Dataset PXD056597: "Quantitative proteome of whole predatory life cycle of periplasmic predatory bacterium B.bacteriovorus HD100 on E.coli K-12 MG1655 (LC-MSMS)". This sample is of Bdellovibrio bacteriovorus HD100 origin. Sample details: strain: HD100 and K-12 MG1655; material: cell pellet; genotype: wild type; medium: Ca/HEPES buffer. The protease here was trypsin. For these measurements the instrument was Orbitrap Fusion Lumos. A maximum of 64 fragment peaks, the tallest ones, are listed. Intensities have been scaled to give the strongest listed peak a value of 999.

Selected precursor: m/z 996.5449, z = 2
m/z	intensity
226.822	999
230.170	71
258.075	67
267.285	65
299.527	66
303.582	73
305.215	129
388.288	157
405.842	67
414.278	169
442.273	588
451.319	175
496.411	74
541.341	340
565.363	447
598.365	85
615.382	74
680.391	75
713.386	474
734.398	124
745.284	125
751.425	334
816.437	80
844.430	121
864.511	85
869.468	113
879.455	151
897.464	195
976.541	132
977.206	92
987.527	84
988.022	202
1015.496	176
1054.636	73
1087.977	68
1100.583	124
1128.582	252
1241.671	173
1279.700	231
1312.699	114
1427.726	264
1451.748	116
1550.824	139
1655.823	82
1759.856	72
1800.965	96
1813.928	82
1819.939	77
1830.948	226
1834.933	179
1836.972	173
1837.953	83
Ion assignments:
- y1, 451.319
- y2, 565.363
- y3, 680.391
- y4, 751.425
- y5, 864.511
- y9, 1279.700
- y11, 1451.748
- y12, 1550.824
- b1, 442.273
- b2, 541.341
- b3, 598.365
- b4, 713.386
- b5, 844.430
- b7, 1015.496
- b8, 1128.582
- b9, 1241.671
- b10, 1312.699
- b11, 1427.726
- y4-NH3, 734.398
- a1, 414.278
- a5, 816.437
- a8, 1100.583
- intact tag, 305.215
Best match: (+304.21)-HVGDMGNLIADNK(+304.21) (confident)
PTMs: a TMTpro tag on the N-terminus and a TMTpro tag on K13; Chemical formula: C73[13C]14H144N20[15N]4O26S; Calculated mass: 1991.0755 Da; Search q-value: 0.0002; Taxon: Bdellovibrio bacteriovorus; Precursor neutral mass: 1991.075 Da; Order taken from the database: G6-N7